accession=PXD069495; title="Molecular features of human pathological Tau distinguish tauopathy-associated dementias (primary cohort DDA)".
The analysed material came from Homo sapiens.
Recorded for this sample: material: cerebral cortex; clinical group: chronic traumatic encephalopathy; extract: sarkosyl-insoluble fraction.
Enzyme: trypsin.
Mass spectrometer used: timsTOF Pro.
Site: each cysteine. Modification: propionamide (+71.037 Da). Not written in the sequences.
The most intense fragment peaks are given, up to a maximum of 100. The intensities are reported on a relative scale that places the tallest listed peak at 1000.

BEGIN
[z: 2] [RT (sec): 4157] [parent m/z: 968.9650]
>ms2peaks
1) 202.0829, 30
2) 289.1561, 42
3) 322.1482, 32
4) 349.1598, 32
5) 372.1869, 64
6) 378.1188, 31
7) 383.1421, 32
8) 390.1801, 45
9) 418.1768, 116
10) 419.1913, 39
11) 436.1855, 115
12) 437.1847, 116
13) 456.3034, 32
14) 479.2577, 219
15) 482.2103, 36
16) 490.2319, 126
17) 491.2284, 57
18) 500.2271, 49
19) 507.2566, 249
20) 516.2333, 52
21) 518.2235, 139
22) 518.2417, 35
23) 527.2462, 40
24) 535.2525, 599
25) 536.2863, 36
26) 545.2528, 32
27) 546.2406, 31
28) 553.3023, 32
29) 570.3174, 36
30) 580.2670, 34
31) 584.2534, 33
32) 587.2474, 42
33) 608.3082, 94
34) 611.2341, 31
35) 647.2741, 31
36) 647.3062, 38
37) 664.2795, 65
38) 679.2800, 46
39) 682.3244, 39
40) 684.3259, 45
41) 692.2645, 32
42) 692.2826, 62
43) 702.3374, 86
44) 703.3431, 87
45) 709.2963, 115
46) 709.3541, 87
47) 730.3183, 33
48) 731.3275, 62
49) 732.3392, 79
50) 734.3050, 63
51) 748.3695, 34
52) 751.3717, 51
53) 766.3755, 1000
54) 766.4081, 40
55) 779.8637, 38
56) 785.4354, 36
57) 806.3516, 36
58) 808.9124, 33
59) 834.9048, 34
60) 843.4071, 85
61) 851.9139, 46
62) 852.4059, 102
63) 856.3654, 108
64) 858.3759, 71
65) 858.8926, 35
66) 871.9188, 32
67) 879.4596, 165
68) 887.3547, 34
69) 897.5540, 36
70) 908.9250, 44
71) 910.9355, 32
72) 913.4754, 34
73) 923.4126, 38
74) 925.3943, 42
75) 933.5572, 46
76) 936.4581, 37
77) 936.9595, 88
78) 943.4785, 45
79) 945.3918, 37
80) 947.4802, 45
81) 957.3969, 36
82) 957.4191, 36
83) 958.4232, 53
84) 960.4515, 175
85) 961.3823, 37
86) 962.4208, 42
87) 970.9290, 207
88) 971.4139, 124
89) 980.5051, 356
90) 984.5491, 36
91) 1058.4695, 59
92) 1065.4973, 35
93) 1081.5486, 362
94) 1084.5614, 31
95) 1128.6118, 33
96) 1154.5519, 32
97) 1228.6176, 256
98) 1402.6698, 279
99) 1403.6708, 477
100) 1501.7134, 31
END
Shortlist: {"YASNVCFTTLGTEFGQK": "99%"}
Modifications: only the fixed ones; Calculated mass: 1935.9037 Da; Precursor error: +6.1 ppm; Share of listed intensity explained: 60%; Backbone bonds with an ion: 11 of 16; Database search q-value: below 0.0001; Protein match: Sacsin (SACS, Q9NZJ4); Protein positions: 2509-2525; Order not fixed by the main ion series: Y1-A2, S3-N4, F14-K17
Fragment annotation:
  766.3755 y7
  535.2525 b5
  1403.6708 y12 13C
  1081.5486 y10
  980.5051 y9
  1402.6698 y12
  1228.6176 y11
  507.2566 a5
  479.2577 y4
  960.4515 precursor-NH3(2+)
  879.4596 y8
  518.2235 b5-NH3
  418.1768 b4-H2O
  436.1855 b4
  709.2963 b6
  856.3654 b7
  608.3082 y5
  709.3541 y6
  843.4071 y15-NH3(2+)
  372.1869 ASNV internal
  1058.4695 b9
  751.3717 y13(2+)
  851.9139 y15(2+)
  957.4191 b8
  748.3695 y7-H2O
  692.2645 b6-NH3
  1501.7134 y13
  202.0829 SN internal